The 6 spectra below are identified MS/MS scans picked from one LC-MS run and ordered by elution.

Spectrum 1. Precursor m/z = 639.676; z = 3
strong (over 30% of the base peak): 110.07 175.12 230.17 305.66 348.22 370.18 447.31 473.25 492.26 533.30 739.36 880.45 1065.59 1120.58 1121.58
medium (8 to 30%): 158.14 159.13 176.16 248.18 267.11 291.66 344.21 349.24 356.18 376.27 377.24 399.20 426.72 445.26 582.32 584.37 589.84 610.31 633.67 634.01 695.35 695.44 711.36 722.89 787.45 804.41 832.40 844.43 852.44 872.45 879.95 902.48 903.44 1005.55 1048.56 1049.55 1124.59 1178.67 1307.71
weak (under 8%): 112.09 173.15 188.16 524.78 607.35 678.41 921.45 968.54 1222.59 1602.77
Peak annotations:
ion	m/z
y1	175.12
y3	695.44
y3++	348.22
y6	968.54
y7	1065.59
y7++	533.30
y8	1178.67
y8++	589.84
y9	1307.71
y10++	722.89
b1	344.21
b2	473.25
b3	610.31
b3++	305.66
b4	739.36
b4++	370.18
b5	852.44
b5++	426.72
b9	1222.59
y3-NH3	678.41
y7-NH3	1048.56
y7-NH3++	524.78
a2	445.26
a3	582.32
a4	711.36
p-H2O+++	633.67
p-NH3+++	634.01
internal EH	267.11
imm. H	110.07
imm. R-NH3	112.09
cleaved tag	230.17
Proposed sequence: (+229.16)-NEHELPASDK(+229.16)YR
Assignment confidence: confident
Lower-ranked matches: nothing close

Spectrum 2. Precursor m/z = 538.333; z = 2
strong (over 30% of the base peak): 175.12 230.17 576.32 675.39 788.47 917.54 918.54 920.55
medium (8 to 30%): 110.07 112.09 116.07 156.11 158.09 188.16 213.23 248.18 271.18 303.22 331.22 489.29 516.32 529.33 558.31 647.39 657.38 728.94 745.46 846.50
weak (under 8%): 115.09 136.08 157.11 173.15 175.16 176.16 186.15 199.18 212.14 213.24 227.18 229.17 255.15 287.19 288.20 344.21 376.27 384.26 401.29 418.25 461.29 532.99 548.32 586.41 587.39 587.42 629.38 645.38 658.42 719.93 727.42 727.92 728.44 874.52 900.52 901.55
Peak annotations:
ion	m/z
y1	175.12
y2	288.20
y3	401.29
y5	587.39
y6	658.42
y7	745.46
b1	331.22
b2	418.25
b3	489.29
b4	576.32
b5	675.39
b6	788.47
b7	901.55
y1-H2O	157.11
y1-NH3	158.09
y2-NH3	271.18
y3-NH3	384.26
y7-NH3	728.44
b4-H2O	558.31
b5-H2O	657.38
a1	303.22
a3	461.29
a4	548.32
a5	647.39
p-H2O++	529.33
internal IL-CO	199.18
internal IL	227.18
imm. R-NH3	112.09
cleaved tag	230.17
Proposed sequence: (+229.16)-TSASVILR
Assignment confidence: confident
Lower-ranked matches: nothing close

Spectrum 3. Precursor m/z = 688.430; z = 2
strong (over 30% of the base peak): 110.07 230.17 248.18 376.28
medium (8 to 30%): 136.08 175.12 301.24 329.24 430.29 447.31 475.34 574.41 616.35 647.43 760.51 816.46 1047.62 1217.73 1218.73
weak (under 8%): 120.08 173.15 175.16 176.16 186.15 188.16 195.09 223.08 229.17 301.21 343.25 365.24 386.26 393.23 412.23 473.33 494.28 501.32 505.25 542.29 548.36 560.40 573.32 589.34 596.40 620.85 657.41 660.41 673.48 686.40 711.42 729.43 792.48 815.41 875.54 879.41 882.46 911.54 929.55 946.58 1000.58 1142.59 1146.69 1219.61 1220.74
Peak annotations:
ion	m/z
y1	376.28
y2	447.31
y3	560.40
y4	647.43
y5	760.51
y6	875.54
y7	946.58
y8	1047.62
b1	329.24
b2	430.29
b3	501.32
b4	616.35
b5	729.43
b6	816.46
b7	929.55
b8	1000.58
b5-H2O	711.42
b7-H2O	911.54
a1	301.24
a3	473.33
cleaved tag	230.17
Proposed sequence: (+229.16)-VTADISLAK(+229.16)
Assignment confidence: confident
Lower-ranked matches: nothing close
Likely also present: (+229.16)-GVPLDQSSELHVVVK(+229.16)/3 at m/z 689.07, with b2 386.26, y2 475.34, y3 574.41, b4 596.40, y4 673.48, b9 1142.59

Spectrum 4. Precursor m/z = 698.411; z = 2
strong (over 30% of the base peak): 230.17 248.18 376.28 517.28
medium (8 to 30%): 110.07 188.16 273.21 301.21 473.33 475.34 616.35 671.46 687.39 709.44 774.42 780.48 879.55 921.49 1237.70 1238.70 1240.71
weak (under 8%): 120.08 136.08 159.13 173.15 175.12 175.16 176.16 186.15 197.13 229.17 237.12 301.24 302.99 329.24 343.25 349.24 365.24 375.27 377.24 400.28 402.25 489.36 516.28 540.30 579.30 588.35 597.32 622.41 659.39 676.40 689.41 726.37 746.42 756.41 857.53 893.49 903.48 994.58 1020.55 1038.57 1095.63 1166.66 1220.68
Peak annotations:
ion	m/z
y1	376.28
y2	475.34
y3	622.41
y4	709.44
y5	780.48
y6	879.55
y7	994.58
y8	1095.63
b1	301.21
b2	402.25
b3	517.28
b4	616.35
b5	687.39
b6	774.42
b7	921.49
b8	1020.55
b6-H2O	756.41
b7-H2O	903.48
a1	273.21
a4	588.35
a5	659.39
a6	746.42
a7	893.49
p-H2O++	689.41
imm. F	120.08
cleaved tag	230.17
Proposed sequence: (+229.16)-ATDVASFVK(+229.16)
Assignment confidence: confident
Lower-ranked matches: nothing close
Likely also present: (+229.16)-FYGEPVVK(+229.16)/2 at m/z 698.91, with b2 540.30, b3 597.32, y4 671.46, b4 726.37, y6 857.53

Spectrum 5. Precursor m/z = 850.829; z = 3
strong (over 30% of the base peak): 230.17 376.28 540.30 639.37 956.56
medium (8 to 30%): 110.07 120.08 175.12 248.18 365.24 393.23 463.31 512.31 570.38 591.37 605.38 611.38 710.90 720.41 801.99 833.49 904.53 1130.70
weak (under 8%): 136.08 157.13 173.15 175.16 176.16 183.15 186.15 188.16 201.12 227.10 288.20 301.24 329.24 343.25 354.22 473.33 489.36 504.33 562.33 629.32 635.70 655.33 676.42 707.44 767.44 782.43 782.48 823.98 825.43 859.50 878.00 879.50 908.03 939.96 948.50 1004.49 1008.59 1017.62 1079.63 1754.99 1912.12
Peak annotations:
ion	m/z
y1	376.28
y2	463.31
y3	591.37
y4	720.41
y6	904.53
y7	1017.62
y8	1130.70
y10++	801.99
y12++	908.03
y13	1912.12
y13++	956.56
y15++	1079.63
b1	393.23
b2	540.30
b3	639.37
b6	948.50
b8++	710.90
b9++	767.44
b10++	823.98
b11++	859.50
a1	365.24
a2	512.31
a3	611.38
internal PPDK(+229.16)D	782.43
imm. F	120.08
imm. Y	136.08
cleaved tag	230.17
Proposed sequence: (+229.16)-YFVPPDK(+229.16)DLLALEQSK(+229.16)
Assignment confidence: confident
Lower-ranked matches: nothing close

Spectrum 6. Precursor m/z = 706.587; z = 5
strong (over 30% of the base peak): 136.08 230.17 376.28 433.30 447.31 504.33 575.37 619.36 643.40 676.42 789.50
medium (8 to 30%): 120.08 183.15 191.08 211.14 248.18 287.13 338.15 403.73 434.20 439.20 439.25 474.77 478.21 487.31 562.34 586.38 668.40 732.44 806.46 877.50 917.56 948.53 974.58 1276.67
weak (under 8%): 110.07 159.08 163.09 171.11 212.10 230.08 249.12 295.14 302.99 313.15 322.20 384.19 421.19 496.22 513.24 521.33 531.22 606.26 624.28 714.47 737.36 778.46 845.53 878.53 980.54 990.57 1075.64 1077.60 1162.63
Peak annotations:
ion	m/z
y1	376.28
y2	447.31
y3	562.34
y4	619.36
y5	732.44
y6	845.53
b3	487.31
b4	586.38
b5	643.40
b6	806.46
b7	877.50
b8	948.53
b10	1162.63
b11	1276.67
b16++	1077.60
a6	778.46
internal NTA	287.13
internal PNT	313.15
internal PNTA	384.19
internal PNTAM(+15.99)	531.22
internal FYK(+229.16)	668.40
internal PIFYK(+229.16)	878.53
imm. F	120.08
imm. Y	136.08
cleaved tag	230.17
Proposed sequence: (+229.16)-SLGVGYAAVDNPIFYK(+229.16)PNTAM(+15.99)LLGDAK(+229.16)
Assignment confidence: confident
Lower-ranked matches: nothing close

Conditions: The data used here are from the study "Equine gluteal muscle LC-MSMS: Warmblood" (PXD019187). The sample material stems from Equus caballus. The study asks which molecular changes drive myofibrillar myopathy (MFM) in Warmblood horses. Gluteus medius biopsies from 5 MFM and 4 control Warmblood horses were profiled by TMT10 quantitative proteomics alongside a separate mRNA-seq dataset. Sample conditions: strain: Warmblood; material: gluteus medius muscle; mixed groups: myofibrillar myopathy and control horses in one TMT10 set; extract: RIPA buffer protein extract, tryptic peptides. Digested with trypsin. For these measurements the instrument was Q Exactive HF.